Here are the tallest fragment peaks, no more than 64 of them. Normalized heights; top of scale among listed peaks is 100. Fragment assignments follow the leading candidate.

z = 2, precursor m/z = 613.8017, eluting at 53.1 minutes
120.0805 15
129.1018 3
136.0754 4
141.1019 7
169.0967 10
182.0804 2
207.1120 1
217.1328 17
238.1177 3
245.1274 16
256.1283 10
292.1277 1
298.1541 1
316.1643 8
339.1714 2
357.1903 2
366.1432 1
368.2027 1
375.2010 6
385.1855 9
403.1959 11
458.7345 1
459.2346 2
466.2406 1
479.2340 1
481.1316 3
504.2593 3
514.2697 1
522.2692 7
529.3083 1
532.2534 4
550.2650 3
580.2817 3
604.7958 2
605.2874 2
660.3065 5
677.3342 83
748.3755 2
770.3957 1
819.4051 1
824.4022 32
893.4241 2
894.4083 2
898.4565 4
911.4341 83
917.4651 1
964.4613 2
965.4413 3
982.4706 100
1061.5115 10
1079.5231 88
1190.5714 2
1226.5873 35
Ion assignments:
182.0804,y1
466.2406,y3
580.2817,y4
677.3342,y5
339.1714,y5++
824.4022,y6
911.4341,y7
982.4706,y8
1079.5231,y9
245.1274,b2
316.1643,b3
403.1959,b4
550.2650,b5
917.4651,b8
459.2346,b8++
292.1277,y2-H2O
660.3065,y5-NH3
893.4241,y7-H2O
894.4083,y7-NH3
964.4613,y8-H2O
965.4413,y8-NH3
1061.5115,y9-H2O
298.1541,b3-H2O
385.1855,b4-H2O
532.2534,b5-H2O
217.1328,a2
375.2010,a4
522.2692,a5
604.7958,prec-H2O++
605.2874,prec-NH3++
1226.5873,prec
141.1019,internal PA-CO
169.0967,internal PA
238.1177,internal PAS-H2O
256.1283,internal PAS
368.2027,internal PNR
120.0805,imm F
136.0754,imm Y
Match: FPASFPNRQY (confidence 99%)
Mods: none | Theoretical neutral mass: 1225.5880 Da | Precursor error: +0.7 ppm | Explained intensity: 96% | Bond coverage: 9 of 9 | Source protein: Signal peptide peptidase (HM13, Q8TCT9) | Protein positions: 129-138

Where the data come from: Recorded for this sample: organism: Homo sapiens infected with Mycobacterium bovis BCG; strain: THP-1; material: macrophage-like cells (PMA-differentiated); treatment: infection with BCG-GFP; extract: HLA class I-bound peptides (W6/32 immunoprecipitation); fraction: pooled odd HPLC fractions. Proteolytic digestion was not part of the sample preparation. Measurements were performed with Orbitrap Fusion Lumos as the instrument.